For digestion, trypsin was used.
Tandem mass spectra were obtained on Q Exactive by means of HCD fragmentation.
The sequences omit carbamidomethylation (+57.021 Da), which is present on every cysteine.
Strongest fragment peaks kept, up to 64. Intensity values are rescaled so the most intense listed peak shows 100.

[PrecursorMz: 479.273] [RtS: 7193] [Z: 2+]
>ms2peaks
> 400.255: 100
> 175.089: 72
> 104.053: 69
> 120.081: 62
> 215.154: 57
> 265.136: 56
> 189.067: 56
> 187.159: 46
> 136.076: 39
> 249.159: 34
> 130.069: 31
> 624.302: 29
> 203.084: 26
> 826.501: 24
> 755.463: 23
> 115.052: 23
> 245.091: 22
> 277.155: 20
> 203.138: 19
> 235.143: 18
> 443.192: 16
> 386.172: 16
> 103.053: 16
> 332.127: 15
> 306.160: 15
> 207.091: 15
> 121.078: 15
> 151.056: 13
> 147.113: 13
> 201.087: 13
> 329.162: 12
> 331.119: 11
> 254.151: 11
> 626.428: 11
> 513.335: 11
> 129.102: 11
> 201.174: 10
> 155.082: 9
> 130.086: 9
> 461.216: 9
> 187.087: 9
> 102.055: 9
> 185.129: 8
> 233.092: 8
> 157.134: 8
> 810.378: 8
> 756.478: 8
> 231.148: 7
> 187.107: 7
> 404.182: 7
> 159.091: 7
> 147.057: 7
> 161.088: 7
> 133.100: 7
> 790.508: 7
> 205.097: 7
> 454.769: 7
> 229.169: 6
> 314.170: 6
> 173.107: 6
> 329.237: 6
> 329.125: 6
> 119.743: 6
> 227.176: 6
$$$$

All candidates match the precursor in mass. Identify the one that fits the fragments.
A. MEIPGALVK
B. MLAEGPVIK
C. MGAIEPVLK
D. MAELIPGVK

(D)
Counting the matched b and y ions gives 2 for A, 3 for B, 3 for C and 8 for D.

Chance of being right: 0.90
Peak annotations: [(102.055, "Imm-E"), (104.053, "Imm-M"), (129.102, "y1-H2O"), (130.086, "y1-NH3"), (147.113, "y1"), (175.089, "a2"), (203.084, "b2"), (254.151, "internal-PGV"), (314.170, "internal-AEL"), (332.127, "b3"), (400.255, "y4"), (513.335, "y5"), (626.428, "y6"), (755.463, "y7"), (826.501, "y8")]